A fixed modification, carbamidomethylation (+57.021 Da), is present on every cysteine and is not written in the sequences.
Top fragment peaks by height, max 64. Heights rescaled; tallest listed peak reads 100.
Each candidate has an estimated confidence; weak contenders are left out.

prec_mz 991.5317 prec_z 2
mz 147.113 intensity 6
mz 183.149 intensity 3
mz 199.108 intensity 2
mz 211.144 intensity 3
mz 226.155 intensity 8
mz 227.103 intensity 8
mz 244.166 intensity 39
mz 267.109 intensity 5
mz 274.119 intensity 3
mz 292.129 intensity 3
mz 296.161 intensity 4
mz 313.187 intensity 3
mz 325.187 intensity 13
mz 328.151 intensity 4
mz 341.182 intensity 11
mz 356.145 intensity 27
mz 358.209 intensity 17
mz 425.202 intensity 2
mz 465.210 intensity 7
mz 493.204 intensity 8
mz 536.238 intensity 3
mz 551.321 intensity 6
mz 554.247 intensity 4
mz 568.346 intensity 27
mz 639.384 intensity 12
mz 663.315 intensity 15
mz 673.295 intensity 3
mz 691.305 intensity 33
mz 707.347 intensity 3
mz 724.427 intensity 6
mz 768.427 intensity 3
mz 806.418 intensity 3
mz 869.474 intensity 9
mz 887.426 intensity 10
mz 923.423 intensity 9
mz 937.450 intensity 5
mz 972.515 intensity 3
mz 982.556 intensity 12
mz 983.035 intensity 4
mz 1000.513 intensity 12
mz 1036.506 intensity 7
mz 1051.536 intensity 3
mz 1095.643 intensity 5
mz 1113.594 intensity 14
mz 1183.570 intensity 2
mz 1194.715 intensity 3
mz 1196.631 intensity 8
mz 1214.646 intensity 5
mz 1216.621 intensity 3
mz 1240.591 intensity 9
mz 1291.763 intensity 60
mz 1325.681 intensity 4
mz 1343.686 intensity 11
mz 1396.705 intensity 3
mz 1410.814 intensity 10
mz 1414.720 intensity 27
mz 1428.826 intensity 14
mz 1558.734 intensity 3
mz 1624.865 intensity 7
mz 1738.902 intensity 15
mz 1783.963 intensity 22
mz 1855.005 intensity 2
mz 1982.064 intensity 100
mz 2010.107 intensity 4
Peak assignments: 147.11 y1 +K | 244.17 y2 +P | 358.21 y3 +N | 568.35 y5 +PI | 639.38 y6 +A | 768.43 y7 +E | 869.47 y8 +T | 982.56 y9 +L | 1095.64 y10 +L | 1194.72 y11 +V | 1291.76 y12 +P | 1428.83 y13 +H | 1783.96 y16 +PEE | 1855.01 y17 +A | 199.11 b2 +(fo)-VA | 296.16 b3 +P | 425.20 b4 +E | 554.25 b5 +E | 691.31 b6 +H | 887.43 b8 +PV | 1000.51 b9 +L | 1113.59 b10 +L | 1214.65 b11 +T | 1343.69 b12 +E | 1414.72 b13 +A | 1624.87 b15 +PI | 1738.90 b16 +N | 226.16 y2-H2O | 341.18 y3-NH3 | 551.32 y5-NH3 | 1410.81 y13-H2O | 536.24 b5-H2O | 673.30 b6-H2O | 1196.63 b11-H2O | 1325.68 b12-H2O | 1396.71 b13-H2O | 663.32 a6 | 972.52 a9 | 1982.06 precursor | 183.15 int. PI-CO | 211.14 int. PI | 227.10 int. PE | 267.11 int. EH | 325.19 int. PIN | 356.15 int. PEE | 493.20 int. PEEH
Best match: (fo)-VAPEEHPVLLTEAPINPK
Match confidence: leaning, 80%
Not ruled out: another sequence or form (doubtful, 20%)
Observed mass: 1981.049 Da

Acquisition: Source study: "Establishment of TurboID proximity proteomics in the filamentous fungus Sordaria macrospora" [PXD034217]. Sample from Sordaria macrospora. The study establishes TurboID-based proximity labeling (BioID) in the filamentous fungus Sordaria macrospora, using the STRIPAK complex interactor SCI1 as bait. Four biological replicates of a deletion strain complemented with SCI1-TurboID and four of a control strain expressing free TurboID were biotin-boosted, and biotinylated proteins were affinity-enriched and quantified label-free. Conditions of this sample: material: mycelium; medium: Sordaria Westergaard's medium with 50 nM biotin and 40 mg/L arginine; time: 4 days growth; treatment: biotin boost 10 µM, 30 min; extract: biotin affinity purification (Strep-Tactin). The protein sample was treated with trypsin for digestion. Spectra were acquired on Q Exactive HF. Note that fragments of known charge are reported as if singly charged.